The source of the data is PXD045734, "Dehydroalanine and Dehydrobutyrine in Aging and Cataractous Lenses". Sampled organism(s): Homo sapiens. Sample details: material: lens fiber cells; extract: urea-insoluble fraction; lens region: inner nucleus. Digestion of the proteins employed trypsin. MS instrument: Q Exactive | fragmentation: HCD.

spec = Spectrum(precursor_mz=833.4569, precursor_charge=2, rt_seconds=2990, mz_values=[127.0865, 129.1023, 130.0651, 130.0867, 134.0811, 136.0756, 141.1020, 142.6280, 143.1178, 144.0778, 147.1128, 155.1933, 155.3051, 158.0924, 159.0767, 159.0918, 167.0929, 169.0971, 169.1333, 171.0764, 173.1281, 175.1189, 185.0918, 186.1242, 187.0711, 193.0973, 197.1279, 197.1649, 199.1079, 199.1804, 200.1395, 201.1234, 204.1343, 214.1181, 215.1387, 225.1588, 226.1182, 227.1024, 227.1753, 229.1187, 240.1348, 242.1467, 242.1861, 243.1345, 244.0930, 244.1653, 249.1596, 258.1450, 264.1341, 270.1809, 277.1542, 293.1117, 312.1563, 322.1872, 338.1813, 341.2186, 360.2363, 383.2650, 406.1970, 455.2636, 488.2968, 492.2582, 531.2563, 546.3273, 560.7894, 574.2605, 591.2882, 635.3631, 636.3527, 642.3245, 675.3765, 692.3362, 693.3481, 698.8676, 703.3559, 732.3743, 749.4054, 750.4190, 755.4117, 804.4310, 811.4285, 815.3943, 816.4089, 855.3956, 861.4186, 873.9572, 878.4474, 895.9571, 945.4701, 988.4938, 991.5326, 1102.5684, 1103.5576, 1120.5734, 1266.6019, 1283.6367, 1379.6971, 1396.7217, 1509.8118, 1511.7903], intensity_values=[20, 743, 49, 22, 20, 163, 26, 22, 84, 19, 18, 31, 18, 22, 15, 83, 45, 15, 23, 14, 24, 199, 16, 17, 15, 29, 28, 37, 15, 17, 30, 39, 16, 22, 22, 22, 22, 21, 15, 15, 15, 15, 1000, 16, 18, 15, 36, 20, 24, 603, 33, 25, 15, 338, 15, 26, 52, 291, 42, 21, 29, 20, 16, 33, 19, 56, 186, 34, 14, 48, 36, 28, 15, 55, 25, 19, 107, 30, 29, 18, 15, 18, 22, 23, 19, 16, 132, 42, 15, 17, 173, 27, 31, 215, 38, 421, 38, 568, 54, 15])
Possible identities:
1) (+57.02)-VILYELENFQGKR [0.75]
Precursor neutral mass: 1664.899 Da
Ions assigned:
a1+: 129.1023
imm. Y: 136.0756
y1-NH3+: 158.0924
y1+: 175.1189
internal-GK: 186.1242
internal-IL-CO: 199.1804
internal-EL-CO: 215.1387
internal-IL: 227.1753
a2+: 242.1861
internal-EL: 243.1345
internal-EN: 244.0930
internal-LY-CO: 249.1596
b2+: 270.1809
internal-LY: 277.1542
internal-YE: 293.1117
y3+: 360.2363
b3+: 383.2650
internal-LYE: 406.1970
y4+: 488.2968
b4+: 546.3273
y9++: 560.7894
y5+: 635.3631
y10++: 642.3245
b5+: 675.3765
y11++: 698.8676
y6-NH3+: 732.3743
y6+: 749.4054
y12++: 755.4117
y7-NH3+: 861.4186
y7+: 878.4474
y8+: 991.5326
y9-H2O+: 1102.5684
y9-NH3+: 1103.5576
y9+: 1120.5734
y10-NH3+: 1266.6019
y10+: 1283.6367
y11-NH3+: 1379.6971
y11+: 1396.7217
y12+: 1509.8118